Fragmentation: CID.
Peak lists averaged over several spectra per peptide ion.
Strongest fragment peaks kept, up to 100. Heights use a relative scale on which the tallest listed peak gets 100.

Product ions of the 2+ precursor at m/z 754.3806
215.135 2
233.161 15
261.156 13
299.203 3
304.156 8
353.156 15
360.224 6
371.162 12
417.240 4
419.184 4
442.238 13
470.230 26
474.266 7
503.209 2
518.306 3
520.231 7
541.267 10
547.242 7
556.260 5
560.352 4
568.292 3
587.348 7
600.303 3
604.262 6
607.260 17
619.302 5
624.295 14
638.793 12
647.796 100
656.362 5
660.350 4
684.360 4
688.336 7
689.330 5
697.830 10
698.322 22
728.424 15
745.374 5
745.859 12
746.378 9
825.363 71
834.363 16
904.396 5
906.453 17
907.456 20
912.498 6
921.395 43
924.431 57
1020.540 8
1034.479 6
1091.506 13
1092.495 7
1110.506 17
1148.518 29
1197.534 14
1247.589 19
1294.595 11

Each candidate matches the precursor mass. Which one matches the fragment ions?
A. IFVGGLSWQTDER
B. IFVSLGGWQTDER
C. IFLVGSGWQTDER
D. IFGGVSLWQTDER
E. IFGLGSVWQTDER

Final answer: A, IFVGGLSWQTDER. Counting the matched b and y ions gives 16 for A, 11 for B, 8 for C, 10 for D and 8 for E.

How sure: 0.99
Matched peaks:
ion	m/z
y(2) +ER	304.156
y(3) +D	419.184
y(4) +T	520.231
y(6) +WQ	834.363
y(7) +S	921.395
y(8) +L	1034.479
y(9) +G	1091.506
y(10) +G	1148.518
y(11) +V	1247.589
y(11)^2	624.295
y(12)^2 +F	697.830
b(2) +IF	261.156
b(3) +V	360.224
b(4) +G	417.240
b(5) +G	474.266
b(6) +L	587.348
y(4)-NH3	503.209
b(7)-H2O	656.362
a(2)	233.161
precursor-H2O^2	745.374
precursor-NH3^2	745.859
y(9) M+1	1092.495